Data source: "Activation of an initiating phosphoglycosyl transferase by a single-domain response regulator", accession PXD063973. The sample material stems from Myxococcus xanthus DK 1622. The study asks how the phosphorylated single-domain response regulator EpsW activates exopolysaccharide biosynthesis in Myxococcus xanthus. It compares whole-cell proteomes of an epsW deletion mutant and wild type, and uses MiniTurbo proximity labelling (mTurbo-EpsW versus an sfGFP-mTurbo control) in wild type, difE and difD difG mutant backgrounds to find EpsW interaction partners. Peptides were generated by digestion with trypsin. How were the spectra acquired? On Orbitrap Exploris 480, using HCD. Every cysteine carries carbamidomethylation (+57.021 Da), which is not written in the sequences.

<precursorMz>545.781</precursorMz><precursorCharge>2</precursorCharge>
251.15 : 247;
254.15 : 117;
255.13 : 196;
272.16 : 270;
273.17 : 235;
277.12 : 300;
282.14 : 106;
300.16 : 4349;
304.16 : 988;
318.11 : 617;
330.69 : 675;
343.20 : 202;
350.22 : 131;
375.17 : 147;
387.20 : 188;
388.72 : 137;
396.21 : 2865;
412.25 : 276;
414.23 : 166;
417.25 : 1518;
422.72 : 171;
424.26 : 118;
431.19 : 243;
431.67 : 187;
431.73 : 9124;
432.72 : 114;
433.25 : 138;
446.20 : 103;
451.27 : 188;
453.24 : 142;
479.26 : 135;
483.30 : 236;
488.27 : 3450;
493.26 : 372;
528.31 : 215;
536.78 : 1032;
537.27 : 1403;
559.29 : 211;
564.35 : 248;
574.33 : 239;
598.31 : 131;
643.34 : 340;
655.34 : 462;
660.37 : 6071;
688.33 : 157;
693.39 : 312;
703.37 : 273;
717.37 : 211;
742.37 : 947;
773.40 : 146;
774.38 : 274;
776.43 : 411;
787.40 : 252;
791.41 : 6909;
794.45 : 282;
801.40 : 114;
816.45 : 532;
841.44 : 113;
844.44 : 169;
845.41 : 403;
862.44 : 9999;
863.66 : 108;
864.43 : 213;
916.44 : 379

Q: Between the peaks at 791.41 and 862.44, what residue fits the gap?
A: Observed difference: 71.03. Matching residue: alanine (A). Residue mass: 71.04.

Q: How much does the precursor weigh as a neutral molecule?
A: Evaluating 2 × (m/z − 1.00728) gives 1089.547 Da.

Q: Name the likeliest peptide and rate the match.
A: DLAMDKIER (confidence 99%)

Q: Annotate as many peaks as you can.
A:
* 272.16 = a3
* 273.17 = y4++
* 282.14 = b3-H2O
* 300.16 = b3
* 304.16 = y2
* 318.11 = int. AMD
* 330.69 = y5++
* 375.17 = int. MDK
* 387.20 = y6-H2O++
* 396.21 = y6++
* 417.25 = y3
* 422.72 = y7-H2O++
* 431.19 = b4
* 431.73 = y7++
* 479.26 = y8-H2O++
* 488.27 = y8++
* 528.31 = y4-NH3
* 536.78 = p-H2O++
* 537.27 = p-NH3++
* 643.34 = y5-NH3
* 660.37 = y5
* 773.40 = y6-H2O
* 774.38 = y6-NH3
* 787.40 = b7
* 791.41 = y6
* 844.44 = y7-H2O
* 845.41 = y7-NH3
* 862.44 = y7
* 916.44 = b8